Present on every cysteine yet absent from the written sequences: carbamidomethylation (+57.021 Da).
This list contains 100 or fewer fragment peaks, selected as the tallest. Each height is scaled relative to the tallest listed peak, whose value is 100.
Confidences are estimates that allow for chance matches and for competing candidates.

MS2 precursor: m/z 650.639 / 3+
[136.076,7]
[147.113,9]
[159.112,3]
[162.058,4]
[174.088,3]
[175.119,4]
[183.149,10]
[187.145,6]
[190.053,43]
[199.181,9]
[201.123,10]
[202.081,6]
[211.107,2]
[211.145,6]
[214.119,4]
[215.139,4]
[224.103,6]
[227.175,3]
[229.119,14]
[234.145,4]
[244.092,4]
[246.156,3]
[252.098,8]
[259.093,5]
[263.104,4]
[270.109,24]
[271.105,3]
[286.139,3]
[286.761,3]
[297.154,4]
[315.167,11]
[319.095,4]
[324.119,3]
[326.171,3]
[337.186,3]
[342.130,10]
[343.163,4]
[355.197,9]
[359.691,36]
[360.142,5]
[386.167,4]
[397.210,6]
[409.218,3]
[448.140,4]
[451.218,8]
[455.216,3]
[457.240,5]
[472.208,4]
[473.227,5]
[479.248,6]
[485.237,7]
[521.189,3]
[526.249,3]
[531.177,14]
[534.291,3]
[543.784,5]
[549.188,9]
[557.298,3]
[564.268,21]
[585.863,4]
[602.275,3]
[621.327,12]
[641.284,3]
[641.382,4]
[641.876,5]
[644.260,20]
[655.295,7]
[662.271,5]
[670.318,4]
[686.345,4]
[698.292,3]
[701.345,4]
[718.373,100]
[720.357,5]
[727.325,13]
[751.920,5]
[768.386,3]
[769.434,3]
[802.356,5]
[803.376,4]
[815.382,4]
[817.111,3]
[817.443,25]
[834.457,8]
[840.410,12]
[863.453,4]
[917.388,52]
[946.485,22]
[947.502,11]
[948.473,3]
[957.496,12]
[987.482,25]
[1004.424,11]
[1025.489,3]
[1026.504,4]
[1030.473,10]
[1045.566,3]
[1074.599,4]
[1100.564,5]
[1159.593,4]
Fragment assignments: {"147.113": "y1 +K", "234.145": "y2 +S", "534.291": "y5 +SNV", "621.327": "y6 +S", "718.373": "y7 +P", "359.691": "y7 2+", "817.443": "y8 +V", "409.218": "y8 2+", "946.485": "y9 +E", "1045.566": "y10 +V", "1159.593": "y11 +N", "190.053": "b1 +(ac)-M(ox)", "319.095": "b2 +E", "448.140": "b3 +E", "549.188": "b4 +T", "662.271": "b5 +I", "1004.424": "b8 +ENV", "701.345": "y7-NH3", "531.177": "b4-H2O", "644.260": "b5-H2O", "162.058": "a1", "521.189": "a4", "326.171": "internal-EVP", "342.130": "internal-EET-H2O", "343.163": "internal-ENV", "360.142": "internal-EET", "386.167": "internal-PSSN", "472.208": "internal-ENVE", "473.227": "internal-EETI", "485.237": "internal-PSSNV"}
Peptide: (ac)-M(ox)EETIENVEVPSSNVSK [secure, 99%]
Molecular formula: C80H132N20O34S | Monoisotopic mass: 1948.8936 Da | Bonds covered: 14 of 16 | Organism: Saccharomyces cerevisiae

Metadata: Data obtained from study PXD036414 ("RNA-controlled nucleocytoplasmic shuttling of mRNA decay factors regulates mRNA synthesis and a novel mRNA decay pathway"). Sample from Saccharomyces cerevisiae. Digestion enzyme: trypsin. Recorded with HCD fragmentation (instrument: Q Exactive).